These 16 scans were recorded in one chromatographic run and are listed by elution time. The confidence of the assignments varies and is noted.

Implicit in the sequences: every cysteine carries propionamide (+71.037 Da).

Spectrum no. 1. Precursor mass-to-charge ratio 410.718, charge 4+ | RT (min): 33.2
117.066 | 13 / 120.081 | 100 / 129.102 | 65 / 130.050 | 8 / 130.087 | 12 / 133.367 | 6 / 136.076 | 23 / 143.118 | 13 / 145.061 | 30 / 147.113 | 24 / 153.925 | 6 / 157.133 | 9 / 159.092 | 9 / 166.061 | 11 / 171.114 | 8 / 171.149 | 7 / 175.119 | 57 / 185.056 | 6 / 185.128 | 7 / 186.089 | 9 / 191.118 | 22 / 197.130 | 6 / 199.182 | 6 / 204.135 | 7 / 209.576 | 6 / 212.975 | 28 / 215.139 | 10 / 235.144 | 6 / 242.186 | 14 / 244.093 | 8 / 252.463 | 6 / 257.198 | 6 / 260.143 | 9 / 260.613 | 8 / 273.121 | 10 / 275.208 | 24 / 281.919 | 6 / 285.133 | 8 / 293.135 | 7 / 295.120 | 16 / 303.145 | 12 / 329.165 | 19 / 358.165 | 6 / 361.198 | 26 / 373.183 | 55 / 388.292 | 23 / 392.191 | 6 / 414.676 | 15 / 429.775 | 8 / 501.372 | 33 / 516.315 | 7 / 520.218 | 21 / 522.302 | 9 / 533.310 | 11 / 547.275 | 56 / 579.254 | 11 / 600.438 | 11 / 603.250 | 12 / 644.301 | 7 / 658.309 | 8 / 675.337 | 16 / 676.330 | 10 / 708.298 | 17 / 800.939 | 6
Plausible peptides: {"RTDM[Oxidation]ENEFVIIKK at M+1": "98%"}
Intensity explained: 38%
Bonds covered: 7 of 12
Interpreted peaks: 120.081 [immonium F], 129.102 [y1-18], 130.087 [y1-17], 147.113 [y1], 257.198 [y2-18], 260.613 [b4^2], 275.208 [y2], 373.183 [b3], 388.292 [y3], 429.775 [y7-18^2], 501.372 [y4], 520.218 [b4], 600.438 [y5]

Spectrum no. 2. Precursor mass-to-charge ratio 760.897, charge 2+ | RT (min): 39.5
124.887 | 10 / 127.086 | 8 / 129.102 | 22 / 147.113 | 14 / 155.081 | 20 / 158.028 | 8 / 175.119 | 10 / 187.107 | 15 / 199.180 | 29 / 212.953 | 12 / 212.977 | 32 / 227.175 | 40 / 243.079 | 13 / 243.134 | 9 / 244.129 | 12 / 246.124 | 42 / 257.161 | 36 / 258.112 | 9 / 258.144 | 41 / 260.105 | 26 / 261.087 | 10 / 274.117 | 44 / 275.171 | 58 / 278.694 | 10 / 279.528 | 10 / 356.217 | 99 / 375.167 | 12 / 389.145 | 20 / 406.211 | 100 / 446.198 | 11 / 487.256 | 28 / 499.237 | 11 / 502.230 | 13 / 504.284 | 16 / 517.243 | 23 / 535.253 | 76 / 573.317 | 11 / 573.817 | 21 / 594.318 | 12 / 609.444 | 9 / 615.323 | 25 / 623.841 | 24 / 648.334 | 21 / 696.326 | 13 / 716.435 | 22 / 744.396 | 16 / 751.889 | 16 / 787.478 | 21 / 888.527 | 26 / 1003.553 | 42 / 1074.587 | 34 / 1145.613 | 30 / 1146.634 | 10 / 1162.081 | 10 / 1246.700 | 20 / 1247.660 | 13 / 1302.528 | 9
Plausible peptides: {"SWTAADTAAQITKR at M+1": "99%"}
Intensity explained: 32%
Bonds covered: 8 of 13
Interpreted peaks: 175.119 [y1], 244.129 [int(TAA)], 246.124 [a2], 274.117 [b2], 375.167 [b3], 446.198 [b4], 499.237 [b5-18], 517.243 [b5], 573.317 [y11^2], 573.817 [y11^2+i], 615.323 [y12-17^2], 623.841 [y12^2], 716.435 [y6], 751.889 [precursor-17^2], 787.478 [y7], 888.527 [y8], 1003.553 [y9], 1074.587 [y10], 1145.613 [y11]

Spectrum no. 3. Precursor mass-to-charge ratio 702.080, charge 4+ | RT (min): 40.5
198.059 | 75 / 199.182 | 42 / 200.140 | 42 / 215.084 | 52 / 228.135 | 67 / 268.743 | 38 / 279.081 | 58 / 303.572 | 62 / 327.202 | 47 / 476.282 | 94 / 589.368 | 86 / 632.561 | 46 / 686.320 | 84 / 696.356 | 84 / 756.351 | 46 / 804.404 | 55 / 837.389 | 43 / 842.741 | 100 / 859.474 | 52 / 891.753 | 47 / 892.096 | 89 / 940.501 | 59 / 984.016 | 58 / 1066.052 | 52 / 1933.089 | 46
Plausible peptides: {"M[Oxidation]MN[Deamidated]GSHYSYSENRVEKDGLILTSR at M+1": "80%"}
Interpreted peaks: 215.084 [b2-64], 279.081 [b2], 476.282 [y4], 589.368 [y5], 804.404 [y21^3], 842.741 [y22^3], 940.501 [y16^2], 984.016 [y17^2]

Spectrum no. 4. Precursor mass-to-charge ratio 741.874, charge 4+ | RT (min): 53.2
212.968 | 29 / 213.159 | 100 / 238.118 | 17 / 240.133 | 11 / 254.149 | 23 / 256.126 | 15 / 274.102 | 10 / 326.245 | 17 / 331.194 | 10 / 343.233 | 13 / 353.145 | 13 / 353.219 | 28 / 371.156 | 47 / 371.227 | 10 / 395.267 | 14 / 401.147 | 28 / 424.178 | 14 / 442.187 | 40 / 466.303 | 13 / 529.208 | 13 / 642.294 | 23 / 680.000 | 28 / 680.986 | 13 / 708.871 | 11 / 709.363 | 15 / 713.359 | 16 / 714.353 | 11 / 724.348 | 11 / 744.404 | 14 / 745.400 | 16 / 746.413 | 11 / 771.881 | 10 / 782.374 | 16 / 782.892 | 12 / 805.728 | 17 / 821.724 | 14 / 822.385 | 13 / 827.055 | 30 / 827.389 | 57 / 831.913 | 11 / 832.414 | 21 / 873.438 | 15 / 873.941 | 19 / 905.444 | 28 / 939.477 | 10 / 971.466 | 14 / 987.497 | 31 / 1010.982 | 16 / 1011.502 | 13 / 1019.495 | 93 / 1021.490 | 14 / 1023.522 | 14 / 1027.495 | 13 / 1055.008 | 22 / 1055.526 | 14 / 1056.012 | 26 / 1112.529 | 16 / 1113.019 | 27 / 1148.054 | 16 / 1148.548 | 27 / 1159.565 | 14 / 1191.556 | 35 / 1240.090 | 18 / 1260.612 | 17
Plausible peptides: {"VIISAPSADAPMFVM[Oxidation]GVNHEKYNNTLK at M+2": "99%"}
Intensity explained: 57%
Bonds covered: 14 of 26
Interpreted peaks: 213.159 [b2], 238.118 [int(SAP-18)], 256.126 [int(SAP)], 274.102 [int(SAD)], 326.245 [b3], 343.233 [y3-18], 371.156 [int(PSAD)], 395.267 [b4-18], 466.303 [b5-18], 680.000 [y17^3], 708.871 [y12^2], 782.374 [y13^2], 827.055 [y22^3], 827.389 [y22^3+i], 831.913 [y14^2], 832.414 [y14^2+i], 905.444 [y15^2], 939.477 [b26^3], 987.497 [y17-64^2], 1010.982 [y17-17^2], 1019.495 [y17^2], 1055.008 [y18^2], 1112.529 [y19^2], 1148.054 [y20^2], 1148.548 [y20^2+i], 1159.565 [y21-64^2], 1191.556 [y21^2], 1240.090 [y22^2], 1260.612 [y10]

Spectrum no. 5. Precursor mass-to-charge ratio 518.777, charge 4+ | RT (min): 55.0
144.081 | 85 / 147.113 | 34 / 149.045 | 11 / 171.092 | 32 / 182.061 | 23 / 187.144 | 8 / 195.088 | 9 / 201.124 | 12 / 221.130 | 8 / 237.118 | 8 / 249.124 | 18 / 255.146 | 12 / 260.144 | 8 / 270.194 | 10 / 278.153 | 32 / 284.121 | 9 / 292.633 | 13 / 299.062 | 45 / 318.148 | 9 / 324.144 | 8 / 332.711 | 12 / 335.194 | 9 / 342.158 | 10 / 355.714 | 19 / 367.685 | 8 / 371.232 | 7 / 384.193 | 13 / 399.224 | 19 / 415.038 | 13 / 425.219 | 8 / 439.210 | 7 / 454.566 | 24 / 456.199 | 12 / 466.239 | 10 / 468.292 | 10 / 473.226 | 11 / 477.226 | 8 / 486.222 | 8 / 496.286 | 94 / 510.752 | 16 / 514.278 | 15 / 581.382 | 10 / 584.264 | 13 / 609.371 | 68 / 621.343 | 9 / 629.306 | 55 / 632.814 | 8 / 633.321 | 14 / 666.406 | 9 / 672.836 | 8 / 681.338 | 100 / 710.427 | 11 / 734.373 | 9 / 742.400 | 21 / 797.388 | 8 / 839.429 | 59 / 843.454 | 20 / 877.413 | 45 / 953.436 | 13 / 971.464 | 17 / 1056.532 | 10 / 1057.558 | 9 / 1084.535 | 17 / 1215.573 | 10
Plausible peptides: {"RLPELTPAERDDLSSIMK at M+1": "90%"}
Intensity explained: 36%
Bonds covered: 7 of 17
Protein's organism: Bos taurus
Interpreted peaks: 147.113 [y1], 260.144 [y2-18], 270.194 [b2], 278.153 [y2], 355.714 [b6^2], 454.566 [y12^3], 468.292 [a4], 496.286 [b4], 514.278 [precursor-17^4], 609.371 [b5], 632.814 [y11^2], 633.321 [y11^2+i], 672.836 [y12-17^2], 681.338 [y12^2], 710.427 [b6]

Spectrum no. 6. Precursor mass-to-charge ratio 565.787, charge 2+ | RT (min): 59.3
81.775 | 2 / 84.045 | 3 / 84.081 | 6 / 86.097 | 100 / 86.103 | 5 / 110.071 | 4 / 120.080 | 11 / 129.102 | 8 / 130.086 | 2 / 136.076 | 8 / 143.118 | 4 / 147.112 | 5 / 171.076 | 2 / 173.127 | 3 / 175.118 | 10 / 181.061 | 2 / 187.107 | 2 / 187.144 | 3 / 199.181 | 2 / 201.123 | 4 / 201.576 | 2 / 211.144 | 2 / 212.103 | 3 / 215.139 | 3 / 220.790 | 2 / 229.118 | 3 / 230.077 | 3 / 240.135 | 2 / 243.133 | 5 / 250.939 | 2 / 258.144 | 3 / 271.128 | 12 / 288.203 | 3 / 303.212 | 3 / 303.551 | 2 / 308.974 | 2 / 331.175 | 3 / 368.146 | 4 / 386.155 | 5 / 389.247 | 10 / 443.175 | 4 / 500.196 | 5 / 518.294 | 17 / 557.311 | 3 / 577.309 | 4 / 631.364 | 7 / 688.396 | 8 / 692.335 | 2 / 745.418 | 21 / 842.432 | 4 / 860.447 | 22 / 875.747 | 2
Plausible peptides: {"[Formyl]-EIDGGLETLR": "85%"}
Intensity explained: 69%
Bonds covered: 8 of 9
Interpreted peaks: 84.045 [immonium E-18], 86.097 [immonium L/I], 175.118 [y1], 187.144 [int(TL-28)], 201.123 [int(ID-28)], 215.139 [int(TL)], 229.118 [int(ID)], 230.077 [int(DGG)], 243.133 [a2], 271.128 [b2], 288.203 [y2], 368.146 [b3-18], 386.155 [b3], 389.247 [y3], 443.175 [b4], 500.196 [b5], 518.294 [y4], 688.396 [y6], 745.418 [y7], 842.432 [y8-18], 860.447 [y8]

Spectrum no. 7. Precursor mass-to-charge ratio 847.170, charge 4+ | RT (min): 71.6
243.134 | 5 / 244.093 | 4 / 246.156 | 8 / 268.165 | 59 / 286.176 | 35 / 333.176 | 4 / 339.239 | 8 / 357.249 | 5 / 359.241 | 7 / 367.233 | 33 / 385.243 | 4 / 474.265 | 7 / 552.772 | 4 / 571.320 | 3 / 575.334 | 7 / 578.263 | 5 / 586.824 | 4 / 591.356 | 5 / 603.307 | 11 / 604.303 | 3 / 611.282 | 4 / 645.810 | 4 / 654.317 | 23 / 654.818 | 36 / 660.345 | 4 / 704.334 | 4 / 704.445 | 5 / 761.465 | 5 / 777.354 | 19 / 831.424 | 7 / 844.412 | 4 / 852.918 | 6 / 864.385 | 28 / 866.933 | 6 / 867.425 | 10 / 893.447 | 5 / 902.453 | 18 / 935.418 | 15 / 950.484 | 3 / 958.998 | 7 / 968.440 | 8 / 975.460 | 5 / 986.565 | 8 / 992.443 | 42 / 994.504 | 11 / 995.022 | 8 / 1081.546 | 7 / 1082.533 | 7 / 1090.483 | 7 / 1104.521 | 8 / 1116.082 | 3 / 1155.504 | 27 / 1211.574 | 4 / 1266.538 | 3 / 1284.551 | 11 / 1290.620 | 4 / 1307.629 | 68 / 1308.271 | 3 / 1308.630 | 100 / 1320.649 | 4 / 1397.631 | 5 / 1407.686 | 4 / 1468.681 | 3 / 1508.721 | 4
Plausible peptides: {"VLGAHILGPGAGEM[Oxidation]VNEAALALEYGASCEDIAR at M+1": "99%"}
Intensity explained: 44%
Bonds covered: 21 of 32
Protein's organism: Bos taurus
Interpreted peaks: 246.156 [y2], 268.165 [int(LGP)], 359.241 [y3], 474.265 [y4], 578.263 [y10^2], 586.824 [b13^2], 591.356 [b6], 603.307 [y5], 660.345 [b14^2], 704.445 [b7], 761.465 [b8], 777.354 [y6], 831.424 [b17^2], 864.385 [y7], 866.933 [b18^2], 893.447 [b19-18^2], 902.453 [b19^2], 935.418 [y8], 950.484 [b20-17^2], 958.998 [b20^2], 975.460 [y18-17^2], 986.565 [b11], 992.443 [y9], 994.504 [b21^2], 1155.504 [y10], 1266.538 [y11-18], 1284.551 [y11], 1397.631 [y12], 1468.681 [y13]

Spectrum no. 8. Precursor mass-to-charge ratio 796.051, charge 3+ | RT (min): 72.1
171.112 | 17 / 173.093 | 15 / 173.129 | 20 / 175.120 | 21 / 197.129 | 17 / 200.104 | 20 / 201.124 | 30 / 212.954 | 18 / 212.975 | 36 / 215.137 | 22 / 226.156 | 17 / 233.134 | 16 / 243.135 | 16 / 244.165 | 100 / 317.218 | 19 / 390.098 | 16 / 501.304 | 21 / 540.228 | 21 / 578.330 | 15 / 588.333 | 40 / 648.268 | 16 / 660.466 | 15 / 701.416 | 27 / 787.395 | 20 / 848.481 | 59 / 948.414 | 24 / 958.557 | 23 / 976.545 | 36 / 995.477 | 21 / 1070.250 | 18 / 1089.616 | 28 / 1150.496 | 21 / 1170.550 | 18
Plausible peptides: {"VAM[Dioxidation]QDATAQMAM[Oxidation]LQFISSGLPK": "70%", "VAMQDATAQM[Dioxidation]AM[Oxidation]LQFISSGLPK": "5%", "VAM[Dioxidation]QDATAQM[Oxidation]AMLQFISSGLPK": "5%"}
The fragments leave the site open.
Protein's organism: Bos taurus
Interpreted peaks, assuming the first: 171.112 [b2], 173.093 [int(AT)], 173.129 [int(IS-28)], 200.104 [int(AQ)], 201.124 [int(IS)], 226.156 [y2-18], 244.165 [y2], 501.304 [y5], 588.333 [y6], 648.268 [b6], 701.416 [y7], 848.481 [y8], 948.414 [b9], 976.545 [y9], 1089.616 [y10], 1150.496 [b11]

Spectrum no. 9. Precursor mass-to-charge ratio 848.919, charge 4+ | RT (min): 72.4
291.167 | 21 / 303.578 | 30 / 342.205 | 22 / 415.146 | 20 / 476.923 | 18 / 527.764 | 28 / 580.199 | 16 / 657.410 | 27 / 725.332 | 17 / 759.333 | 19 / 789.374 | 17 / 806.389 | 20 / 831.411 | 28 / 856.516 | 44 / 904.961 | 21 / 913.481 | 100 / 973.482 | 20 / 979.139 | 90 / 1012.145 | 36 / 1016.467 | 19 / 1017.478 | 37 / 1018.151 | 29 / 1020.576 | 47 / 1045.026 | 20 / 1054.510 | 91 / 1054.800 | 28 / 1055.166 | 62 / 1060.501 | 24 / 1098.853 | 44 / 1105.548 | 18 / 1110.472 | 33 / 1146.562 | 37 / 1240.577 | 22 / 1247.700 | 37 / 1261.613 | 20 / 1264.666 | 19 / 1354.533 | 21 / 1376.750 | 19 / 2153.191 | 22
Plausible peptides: {"VLEDPSDDTKGFFDPNTHENLTYVQLLQR at M+1": "90%"}
Intensity explained: 39%
Bonds covered: 9 of 28
Protein's organism: Bos taurus
Interpreted peaks: 342.205 [b3], 415.146 [int(DPSD)], 657.410 [y5], 904.961 [y15-17^2], 913.481 [y15^2], 979.139 [y25^3], 1017.478 [y26^3], 1020.576 [y8], 1060.501 [y27^3], 1146.562 [y19^2], 1247.700 [y10], 1376.750 [y11]

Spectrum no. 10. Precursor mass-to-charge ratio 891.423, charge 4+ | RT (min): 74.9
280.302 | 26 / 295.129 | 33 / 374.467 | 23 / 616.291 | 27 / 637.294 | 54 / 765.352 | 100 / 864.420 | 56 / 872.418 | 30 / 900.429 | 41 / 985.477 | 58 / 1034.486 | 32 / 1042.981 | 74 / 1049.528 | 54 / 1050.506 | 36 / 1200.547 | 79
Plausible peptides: {"GLATFCLDKDALKDEYDDLSDLNAVQM[Oxidation]ESVR at M+1": "55%"}
Interpreted peaks: 637.294 [y5], 765.352 [y6], 864.420 [y7], 1042.981 [b18^2], 1200.547 [b21^2]

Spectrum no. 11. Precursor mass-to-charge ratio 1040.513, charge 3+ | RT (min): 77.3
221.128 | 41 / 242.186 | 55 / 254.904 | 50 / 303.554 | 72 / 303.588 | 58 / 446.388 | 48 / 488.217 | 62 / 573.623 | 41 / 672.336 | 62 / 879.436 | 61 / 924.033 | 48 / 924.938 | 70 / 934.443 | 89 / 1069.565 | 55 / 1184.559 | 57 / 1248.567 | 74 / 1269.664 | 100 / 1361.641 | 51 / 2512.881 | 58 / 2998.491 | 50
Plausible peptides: {"IKVDEFVTHSLPFDQ[Deamidated]INEAFDLM[Oxidation]HAGK at M+1": "45%", "IKVDEFVTHSLPFDQINEAFDLM[Oxidation]HAGK at M+2": "40%"}
The extra dalton could be deamidation or an isotope peak.
Protein's organism: Bos taurus
Interpreted peaks, assuming the first: 242.186 [b2], 672.336 [y6], 879.436 [b15^2], 934.443 [y8], 1069.565 [b9], 1184.559 [y11-64], 1248.567 [y11], 1269.664 [b11], 1361.641 [y12]

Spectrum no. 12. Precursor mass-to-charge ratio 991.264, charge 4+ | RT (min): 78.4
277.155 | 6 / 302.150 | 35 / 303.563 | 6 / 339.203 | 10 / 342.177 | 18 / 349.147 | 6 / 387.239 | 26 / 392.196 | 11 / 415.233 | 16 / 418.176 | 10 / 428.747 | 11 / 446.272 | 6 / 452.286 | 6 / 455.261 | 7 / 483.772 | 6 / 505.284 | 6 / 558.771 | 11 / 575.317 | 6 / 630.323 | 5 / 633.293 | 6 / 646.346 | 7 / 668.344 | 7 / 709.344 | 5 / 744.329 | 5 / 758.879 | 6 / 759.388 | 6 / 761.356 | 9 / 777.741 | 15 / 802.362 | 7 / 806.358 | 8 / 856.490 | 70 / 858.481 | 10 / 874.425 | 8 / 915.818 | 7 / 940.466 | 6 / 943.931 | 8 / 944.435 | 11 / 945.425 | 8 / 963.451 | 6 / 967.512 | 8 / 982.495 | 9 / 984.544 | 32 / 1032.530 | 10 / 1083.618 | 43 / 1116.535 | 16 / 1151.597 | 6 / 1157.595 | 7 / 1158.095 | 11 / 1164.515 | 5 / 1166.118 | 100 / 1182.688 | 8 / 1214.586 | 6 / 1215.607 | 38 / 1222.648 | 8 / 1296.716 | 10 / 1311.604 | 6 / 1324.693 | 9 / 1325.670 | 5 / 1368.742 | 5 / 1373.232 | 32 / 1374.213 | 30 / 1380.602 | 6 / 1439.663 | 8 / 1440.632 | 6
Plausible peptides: {"NQVIQM[Oxidation]KEEVPGFIPGLAILQVGNRDDSNLYINMK at M+2": "90%"}
Intensity explained: 52%
Bonds covered: 14 of 34
Protein's organism: Bos taurus
Interpreted peaks: 277.155 [int(LY)], 302.150 [int(PGF)], 339.203 [int(PGLA)], 342.177 [b3], 392.196 [y3], 415.233 [int(PGFI)], 452.286 [int(PGLAI)], 455.261 [b4], 505.284 [y4], 558.771 [b9^2], 668.344 [y5], 758.879 [b13^2], 759.388 [b13^2+i], 761.356 [y13-18^2], 777.741 [y21^3], 915.818 [y25^3], 940.466 [y16^2], 982.495 [y8], 1032.530 [y18^2], 1116.535 [b9], 1151.597 [b10-64], 1157.595 [y21-17^2], 1158.095 [y21-17^2+i], 1166.118 [y21^2], 1215.607 [b10], 1222.648 [y22^2], 1296.716 [b24^2], 1324.693 [y24^2], 1373.232 [y25^2]

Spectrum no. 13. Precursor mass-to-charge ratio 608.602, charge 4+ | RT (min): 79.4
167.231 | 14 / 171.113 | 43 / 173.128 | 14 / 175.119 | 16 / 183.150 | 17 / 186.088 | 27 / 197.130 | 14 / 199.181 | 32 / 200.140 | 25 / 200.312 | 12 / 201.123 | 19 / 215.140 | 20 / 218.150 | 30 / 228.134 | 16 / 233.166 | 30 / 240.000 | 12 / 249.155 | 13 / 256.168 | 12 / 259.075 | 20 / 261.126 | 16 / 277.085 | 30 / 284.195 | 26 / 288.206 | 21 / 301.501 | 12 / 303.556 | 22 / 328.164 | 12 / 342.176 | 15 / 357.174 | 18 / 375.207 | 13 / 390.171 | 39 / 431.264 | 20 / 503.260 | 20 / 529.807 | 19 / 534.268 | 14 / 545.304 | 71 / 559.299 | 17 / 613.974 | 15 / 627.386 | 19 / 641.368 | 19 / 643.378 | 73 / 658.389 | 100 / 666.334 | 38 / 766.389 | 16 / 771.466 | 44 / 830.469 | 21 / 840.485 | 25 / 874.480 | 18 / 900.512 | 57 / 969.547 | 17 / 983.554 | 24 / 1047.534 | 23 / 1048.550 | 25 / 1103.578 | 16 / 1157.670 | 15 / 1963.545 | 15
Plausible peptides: {"IGLFGGAGVGKTVLIM[Oxidation]ELINNVAK at M+1": "90%"}
Intensity explained: 49%
Bonds covered: 11 of 23
Interpreted peaks: 171.113 [b2], 186.088 [int(GGA)], 200.140 [y2-18], 201.123 [y2-17], 218.150 [y2], 228.134 [int(AGV)], 284.195 [b3], 328.164 [int(NNV)], 342.176 [int(INN)], 390.171 [int(IM[Oxidation]E)], 431.264 [b4], 529.807 [b12^2], 545.304 [b6], 641.368 [y6-17], 658.389 [y6], 771.466 [y7], 830.469 [b17^2], 900.512 [y8], 983.554 [y9-64], 1047.534 [y9], 1157.670 [b13]

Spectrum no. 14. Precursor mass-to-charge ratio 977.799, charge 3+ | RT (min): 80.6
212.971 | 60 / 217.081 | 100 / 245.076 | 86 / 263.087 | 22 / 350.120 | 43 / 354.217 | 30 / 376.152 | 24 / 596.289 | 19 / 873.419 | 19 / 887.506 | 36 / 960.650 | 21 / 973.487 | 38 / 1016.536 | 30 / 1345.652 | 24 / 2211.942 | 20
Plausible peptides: {"YGTPQKLVESECLQANLVEM[Oxidation]LFSED at M+1": "60%"}
Interpreted peaks: 217.081 [int(ES)], 245.076 [y2-18], 263.087 [y2], 350.120 [y3], 376.152 [int(VEM[Oxidation])], 887.506 [b8], 973.487 [b17^2], 1016.536 [b9]

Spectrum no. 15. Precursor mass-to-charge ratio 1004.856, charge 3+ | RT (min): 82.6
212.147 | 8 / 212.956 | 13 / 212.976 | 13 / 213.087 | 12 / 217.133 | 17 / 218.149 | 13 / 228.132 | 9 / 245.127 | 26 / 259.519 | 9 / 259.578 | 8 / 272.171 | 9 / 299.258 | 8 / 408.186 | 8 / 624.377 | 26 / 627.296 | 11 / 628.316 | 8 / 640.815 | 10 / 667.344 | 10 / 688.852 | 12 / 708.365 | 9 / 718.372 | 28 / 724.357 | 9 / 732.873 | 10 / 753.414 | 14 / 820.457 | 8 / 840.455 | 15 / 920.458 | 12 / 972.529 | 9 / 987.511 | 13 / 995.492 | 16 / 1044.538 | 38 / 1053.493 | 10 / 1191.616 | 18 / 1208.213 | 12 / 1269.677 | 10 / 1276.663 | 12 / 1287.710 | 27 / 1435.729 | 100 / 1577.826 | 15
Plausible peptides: {"QLNSYKN[Deamidated]GFLNLALPFFGFSEPLAAPR": "65%", "QLN[Deamidated]SYKNGFLNLALPFFGFSEPLAAPR": "15%", "Q[Deamidated]LNSYKNGFLNLALPFFGFSEPLAAPR": "5%"}
The fragments leave the site open.
Protein's organism: Bos taurus
Interpreted peaks, assuming the first: 217.133 [int(PF-28)], 228.132 [int(LN)], 245.127 [int(PF)], 272.171 [y2], 624.377 [y6], 640.815 [b11^2], 688.852 [b12-17^2], 718.372 [y13^2], 724.357 [b13-17^2], 732.873 [b13^2], 753.414 [y7], 840.455 [y8], 987.511 [y9], 1044.538 [y10], 1053.493 [b9], 1191.616 [y11], 1276.663 [y23-18^2], 1435.729 [y13], 1577.826 [b14]

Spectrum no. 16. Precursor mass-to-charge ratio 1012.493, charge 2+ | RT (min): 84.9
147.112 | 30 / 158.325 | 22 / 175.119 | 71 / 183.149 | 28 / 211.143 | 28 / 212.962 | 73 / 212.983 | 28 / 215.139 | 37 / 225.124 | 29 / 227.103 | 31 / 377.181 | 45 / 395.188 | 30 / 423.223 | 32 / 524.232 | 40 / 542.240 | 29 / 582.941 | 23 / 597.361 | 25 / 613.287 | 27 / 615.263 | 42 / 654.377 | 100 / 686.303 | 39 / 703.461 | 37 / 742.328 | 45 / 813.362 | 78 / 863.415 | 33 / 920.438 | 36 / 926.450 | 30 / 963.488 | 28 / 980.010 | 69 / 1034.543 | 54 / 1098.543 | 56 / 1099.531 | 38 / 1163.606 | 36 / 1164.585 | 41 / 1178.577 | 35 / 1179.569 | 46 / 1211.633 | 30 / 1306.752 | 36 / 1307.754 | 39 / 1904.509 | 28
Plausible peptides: {"[Formyl]-VPSTEAEALASSLM[Oxidation]GLFEK": "40%"}
Interpreted peaks: 147.112 [y1], 225.124 [b2], 395.188 [b4-18], 423.223 [y3], 524.232 [b5-18], 542.240 [b5], 613.287 [b6], 615.263 [int(PSTEAE)], 742.328 [b7], 813.362 [b8], 926.450 [b9], 1098.543 [y10], 1211.633 [y11]

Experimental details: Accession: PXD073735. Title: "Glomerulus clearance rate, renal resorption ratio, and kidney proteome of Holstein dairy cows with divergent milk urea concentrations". Source organism: Bos taurus. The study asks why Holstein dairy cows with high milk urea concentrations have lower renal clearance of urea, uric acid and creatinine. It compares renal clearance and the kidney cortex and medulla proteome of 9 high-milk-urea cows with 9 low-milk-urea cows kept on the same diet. The sample was digested using trypsin. Instrument | Q Exactive HF.